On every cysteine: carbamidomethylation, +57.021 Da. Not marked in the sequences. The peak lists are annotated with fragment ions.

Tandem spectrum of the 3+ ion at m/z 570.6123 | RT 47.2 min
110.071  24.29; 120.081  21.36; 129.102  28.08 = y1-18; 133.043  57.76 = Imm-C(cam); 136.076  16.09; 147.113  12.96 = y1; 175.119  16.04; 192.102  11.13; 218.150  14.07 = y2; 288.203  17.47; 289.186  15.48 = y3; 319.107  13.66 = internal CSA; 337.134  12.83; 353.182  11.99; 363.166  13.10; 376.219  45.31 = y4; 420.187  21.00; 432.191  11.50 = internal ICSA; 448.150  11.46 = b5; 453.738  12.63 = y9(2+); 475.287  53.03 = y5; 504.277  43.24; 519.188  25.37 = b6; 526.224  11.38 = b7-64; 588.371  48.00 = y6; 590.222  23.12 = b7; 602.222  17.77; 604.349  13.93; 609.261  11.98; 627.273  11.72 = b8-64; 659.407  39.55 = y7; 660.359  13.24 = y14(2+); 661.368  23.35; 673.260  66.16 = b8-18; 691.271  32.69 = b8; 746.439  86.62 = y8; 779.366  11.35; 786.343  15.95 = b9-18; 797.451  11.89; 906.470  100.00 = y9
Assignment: ADM[+15.9949]GGAATICSAIVSAAK (secure)
Elemental formula: C69H120N20O26S2
Theoretical neutral mass: 1708.8124 Da
Precursor error: +1.6 ppm
Explained intensity: 72%
Taxon: Homo sapiens
Precursor neutral mass: 1708.815 Da
Order not fixed by the main ion series: A1-G4

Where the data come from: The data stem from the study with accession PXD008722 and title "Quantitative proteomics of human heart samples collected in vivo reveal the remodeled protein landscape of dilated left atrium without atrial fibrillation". Sample species: Homo sapiens. Sample conditions: material: right atrium biopsy; clinical group: mitral valve regurgitation; fraction: 1. Enzyme: trypsin. Acquisition details: instrument Q Exactive, fragmentation HCD.